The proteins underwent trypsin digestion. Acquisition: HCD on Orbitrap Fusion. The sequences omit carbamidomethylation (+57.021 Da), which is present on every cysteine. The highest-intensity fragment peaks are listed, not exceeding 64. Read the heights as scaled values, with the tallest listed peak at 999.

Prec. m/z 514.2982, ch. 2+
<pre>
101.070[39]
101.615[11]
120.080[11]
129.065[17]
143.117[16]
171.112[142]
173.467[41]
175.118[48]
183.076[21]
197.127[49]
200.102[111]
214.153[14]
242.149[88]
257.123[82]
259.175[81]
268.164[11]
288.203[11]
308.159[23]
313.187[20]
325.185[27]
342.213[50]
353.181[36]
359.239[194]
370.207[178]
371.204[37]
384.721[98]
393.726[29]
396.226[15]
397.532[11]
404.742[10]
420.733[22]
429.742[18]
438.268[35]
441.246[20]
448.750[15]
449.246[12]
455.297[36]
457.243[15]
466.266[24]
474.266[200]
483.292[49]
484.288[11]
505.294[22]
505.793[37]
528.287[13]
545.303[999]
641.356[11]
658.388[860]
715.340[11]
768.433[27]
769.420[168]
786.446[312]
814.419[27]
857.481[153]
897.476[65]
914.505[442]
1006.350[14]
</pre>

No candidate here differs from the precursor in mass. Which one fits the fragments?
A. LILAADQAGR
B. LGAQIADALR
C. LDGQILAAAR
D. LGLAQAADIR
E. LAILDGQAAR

It's B: LGAQIADALR.

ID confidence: 0.99
Peak assignments: 175.118 = y(1) | 288.203 = y(2) | 359.239 = y(3) | 474.266 = y(4) | 545.303 = y(5) | 658.388 = y(6) | 786.446 = y(7) | 393.726 = y(7)²⁺ | 857.481 = y(8) | 914.505 = y(9) | 171.112 = b(2) | 242.149 = b(3) | 370.207 = b(4) | 483.292 = b(5) | 342.213 = y(3)-NH3 | 457.243 = y(4)-NH3 | 641.356 = y(6)-NH3 | 768.433 = y(7)-H2O | 769.420 = y(7)-NH3 | 384.721 = y(7)-H2O²⁺ | 420.733 = y(8)-NH3²⁺ | 897.476 = y(9)-NH3 | 448.750 = y(9)-H2O²⁺ | 449.246 = y(9)-NH3²⁺ | 353.181 = b(4)-NH3 | 466.266 = b(5)-NH3 | 143.117 = a(2) | 214.153 = a(3) | 455.297 = a(5) | 505.294 = prec-H2O²⁺ | 129.065 = internal-GA | 200.102 = internal-AQ | 257.123 = internal-GAQ | 313.187 = internal-AQI | 101.070 = imm(Q)